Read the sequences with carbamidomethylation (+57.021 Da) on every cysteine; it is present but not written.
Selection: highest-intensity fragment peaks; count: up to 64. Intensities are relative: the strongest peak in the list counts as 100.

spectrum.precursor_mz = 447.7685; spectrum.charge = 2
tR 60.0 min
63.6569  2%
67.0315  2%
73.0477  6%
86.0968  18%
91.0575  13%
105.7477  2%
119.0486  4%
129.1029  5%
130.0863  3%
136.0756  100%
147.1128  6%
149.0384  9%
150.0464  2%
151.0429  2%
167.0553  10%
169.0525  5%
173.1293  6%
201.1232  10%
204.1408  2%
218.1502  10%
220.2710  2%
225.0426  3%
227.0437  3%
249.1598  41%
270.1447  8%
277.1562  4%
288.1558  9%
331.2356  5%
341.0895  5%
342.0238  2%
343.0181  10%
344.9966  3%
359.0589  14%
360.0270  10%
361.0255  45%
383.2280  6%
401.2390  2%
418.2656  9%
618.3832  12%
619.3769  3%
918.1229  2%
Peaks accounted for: 86.0968 (imm L/I), 129.1029 (y1-H2O), 130.0863 (y1-NH3), 136.0756 (imm Y), 147.1128 (y1), 201.1232 (y2-NH3), 218.1502 (y2), 249.1598 (a2), 270.1447 (internal-SLS-H2O), 277.1562 (b2), 288.1558 (internal-SLS), 331.2356 (y3), 401.2390 (y4-NH3), 418.2656 (y4), 618.3832 (y6)
Peptide: YLSLSLAK
Confidence: 99%
Modified residues: none
Precursor mass error: +0.3 ppm
Explained intensity: 58%
Backbone bonds with an ion: 5 of 7
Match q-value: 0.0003
Observed mass: 893.522 Da

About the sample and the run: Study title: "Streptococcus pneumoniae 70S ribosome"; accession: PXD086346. Species of origin: Streptococcus pneumoniae TIGR4. The study checks for ribosomal protein bL27 and its N-terminal processing in purified 70S ribosomes of Streptococcus pneumoniae. Ribosomes from wild-type TIGR4 are compared with those from a TIGR4 mutant lacking the Prp protease, one run each. Experimental condition: strain: TIGR4; material: purified 70S ribosome; extract: in-gel trypsin digest, three gel slices. The peptides result from digestion with trypsin. Instrument | Q Exactive HF.